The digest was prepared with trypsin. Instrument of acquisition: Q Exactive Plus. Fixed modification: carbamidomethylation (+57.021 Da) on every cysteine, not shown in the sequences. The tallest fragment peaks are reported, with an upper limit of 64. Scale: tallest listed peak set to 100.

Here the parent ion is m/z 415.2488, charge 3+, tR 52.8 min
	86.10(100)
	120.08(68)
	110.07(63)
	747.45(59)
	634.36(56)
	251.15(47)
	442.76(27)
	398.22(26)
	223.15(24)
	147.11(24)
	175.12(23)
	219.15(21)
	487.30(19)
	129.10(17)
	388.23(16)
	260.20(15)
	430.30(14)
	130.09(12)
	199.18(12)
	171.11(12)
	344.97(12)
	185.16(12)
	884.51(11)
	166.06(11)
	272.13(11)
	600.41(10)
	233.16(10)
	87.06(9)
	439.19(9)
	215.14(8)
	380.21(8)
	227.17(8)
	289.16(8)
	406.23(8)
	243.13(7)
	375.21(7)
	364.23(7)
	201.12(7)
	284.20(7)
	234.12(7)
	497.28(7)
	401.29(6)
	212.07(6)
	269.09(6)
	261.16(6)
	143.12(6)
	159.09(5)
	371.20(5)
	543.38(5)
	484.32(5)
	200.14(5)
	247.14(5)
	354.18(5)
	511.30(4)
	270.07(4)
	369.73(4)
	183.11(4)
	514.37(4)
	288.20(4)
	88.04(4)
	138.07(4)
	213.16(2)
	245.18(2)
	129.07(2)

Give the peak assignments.
imm L/I (86.10); imm N (87.06); imm H (110.07); imm F (120.08); y1 (175.12); a2 (219.15); int(LH-CO) (223.15); int(FL-CO) (233.16); b2 (247.14); int(LH) (251.15); int(FL) (261.16); y2-NH3 (272.13); y2 (289.16); int(LHL) (364.23); y3-NH3 (371.20); y3 (388.23); int(FLH) (398.22); y7++ (442.76); y4 (487.30); b4 (497.28); int(FLHL) (511.30); y5 (634.36); y6 (747.45); y7 (884.51)

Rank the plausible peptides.
VFLHLFVVNR (high, 99%)

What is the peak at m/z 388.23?
m/z 388.23, ion y3, the last 3 residues (VNR), charge 1+.

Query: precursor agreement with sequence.
That is an error of +0.7 ppm, since the calculated m/z is 415.2485.

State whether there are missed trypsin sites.
The peptide contains none.